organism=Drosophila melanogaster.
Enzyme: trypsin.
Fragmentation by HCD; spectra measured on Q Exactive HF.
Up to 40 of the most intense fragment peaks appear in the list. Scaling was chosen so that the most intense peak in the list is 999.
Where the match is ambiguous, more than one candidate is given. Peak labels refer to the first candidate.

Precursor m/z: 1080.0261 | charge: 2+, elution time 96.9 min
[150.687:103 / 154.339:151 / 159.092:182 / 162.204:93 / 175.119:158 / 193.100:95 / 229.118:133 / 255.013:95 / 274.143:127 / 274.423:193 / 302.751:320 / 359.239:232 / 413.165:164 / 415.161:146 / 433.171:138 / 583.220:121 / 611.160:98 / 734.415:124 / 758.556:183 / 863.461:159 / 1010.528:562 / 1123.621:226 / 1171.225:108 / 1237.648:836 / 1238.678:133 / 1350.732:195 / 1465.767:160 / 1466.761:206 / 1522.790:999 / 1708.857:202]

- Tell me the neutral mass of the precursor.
  A neutral mass of 2158.038 Da follows from (m/z − 1.00728) × 2.

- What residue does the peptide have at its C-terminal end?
  Arginine, symbol R.

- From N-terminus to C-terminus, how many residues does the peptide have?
  18 residues long.

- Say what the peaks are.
  y1 at 175.119; y3 at 359.239; y6 at 734.415; y7 at 863.461; y8 at 1010.528; y9 at 1123.621; y10 at 1237.648; y11 at 1350.732; y12 at 1465.767; y13 at 1522.790; y14 at 1708.857; b4-18 at 433.171; internal DI at 229.118; Imm-W at 159.092; y12 iso1 at 1466.761

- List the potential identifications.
  EGYTWGDINLFELFDALR
Chance of being right: 0.99

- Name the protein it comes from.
  L-2-hydroxyglutarate dehydrogenase, mitochondrial (L2HGDH, Q9VJ28), residues 324 to 341.